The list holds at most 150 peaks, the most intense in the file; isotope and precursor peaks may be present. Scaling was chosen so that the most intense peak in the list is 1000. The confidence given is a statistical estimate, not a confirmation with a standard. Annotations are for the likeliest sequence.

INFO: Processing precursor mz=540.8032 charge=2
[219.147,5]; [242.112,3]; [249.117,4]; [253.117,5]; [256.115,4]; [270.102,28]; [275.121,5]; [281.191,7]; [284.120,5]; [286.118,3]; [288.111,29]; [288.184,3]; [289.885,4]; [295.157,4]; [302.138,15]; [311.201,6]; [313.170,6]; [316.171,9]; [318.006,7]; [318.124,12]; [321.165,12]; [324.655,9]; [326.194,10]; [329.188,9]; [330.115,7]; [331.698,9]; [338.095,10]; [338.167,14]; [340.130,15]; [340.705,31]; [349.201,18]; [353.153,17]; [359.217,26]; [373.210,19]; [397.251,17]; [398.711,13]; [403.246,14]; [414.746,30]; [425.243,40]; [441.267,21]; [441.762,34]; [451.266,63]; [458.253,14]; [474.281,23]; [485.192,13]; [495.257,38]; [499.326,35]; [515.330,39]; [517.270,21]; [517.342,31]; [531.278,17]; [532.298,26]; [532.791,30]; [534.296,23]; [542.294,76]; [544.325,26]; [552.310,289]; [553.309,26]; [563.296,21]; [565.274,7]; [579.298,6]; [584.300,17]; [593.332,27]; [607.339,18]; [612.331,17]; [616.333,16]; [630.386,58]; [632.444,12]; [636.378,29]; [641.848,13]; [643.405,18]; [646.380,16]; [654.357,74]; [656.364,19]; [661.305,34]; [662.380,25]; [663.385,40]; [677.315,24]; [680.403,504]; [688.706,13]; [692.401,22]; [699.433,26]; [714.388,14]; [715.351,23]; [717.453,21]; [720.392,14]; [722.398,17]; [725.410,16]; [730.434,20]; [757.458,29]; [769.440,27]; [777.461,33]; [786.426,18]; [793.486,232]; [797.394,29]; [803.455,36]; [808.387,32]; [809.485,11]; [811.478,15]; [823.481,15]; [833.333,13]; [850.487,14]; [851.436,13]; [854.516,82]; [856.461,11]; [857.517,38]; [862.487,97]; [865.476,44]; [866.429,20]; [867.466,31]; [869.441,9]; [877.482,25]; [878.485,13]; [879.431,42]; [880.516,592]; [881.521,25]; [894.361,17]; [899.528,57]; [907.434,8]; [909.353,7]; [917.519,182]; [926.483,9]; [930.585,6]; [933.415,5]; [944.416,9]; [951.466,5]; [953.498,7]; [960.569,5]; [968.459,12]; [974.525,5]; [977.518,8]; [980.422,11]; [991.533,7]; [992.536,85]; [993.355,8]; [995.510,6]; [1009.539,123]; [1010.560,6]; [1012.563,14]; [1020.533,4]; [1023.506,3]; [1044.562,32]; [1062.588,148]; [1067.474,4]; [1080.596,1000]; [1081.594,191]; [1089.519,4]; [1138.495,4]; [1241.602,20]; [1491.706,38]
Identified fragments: y3 +LRY (451.266), y4 +T (552.310), y5 +K (680.403), y5^2 (340.705), y6 +L (793.486), y6^2 (397.251), y7 +S (880.516), y8 +E (1009.539), b3 +AES (288.111), b8 (899.528), y4-H2O (534.296), y5-H2O (662.380), y5-NH3 (663.385), y5-H2O^2 (331.698), y7-H2O (862.487), y8-H2O (991.533), y8-NH3 (992.536), b3-H2O (270.102), b6-H2O (612.331), b7-H2O (725.410), b8-H2O^2 (441.267), b8-NH3^2 (441.762), prec-NH3^2 (532.298), prec (1080.596), int ESLK (458.253), int KTLR (499.326), prec-NH3^2 M+1 (532.791), y4 M+1 (553.309), y7 M+1 (881.521), prec M+1 (1081.594)
Best match: AESLKTLRY
Posterior probability: 99%
Monoisotopic mass: 1079.5975 Da
Share of listed intensity explained: 60%
Measured neutral mass: 1079.592 Da
Residues whose order the peaks leave open: L7-R8

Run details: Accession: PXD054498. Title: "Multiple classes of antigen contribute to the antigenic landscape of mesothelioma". The analysed material came from Homo sapiens. Experimental condition: material: pleural effusion cells; clinical group: epithelioid malignant pleural mesothelioma; extract: HLA class I peptides (W6/32 immunoprecipitation). The peptides were not produced by a protease digestion step. Spectra were acquired on Bruker Daltonics timsTOF series.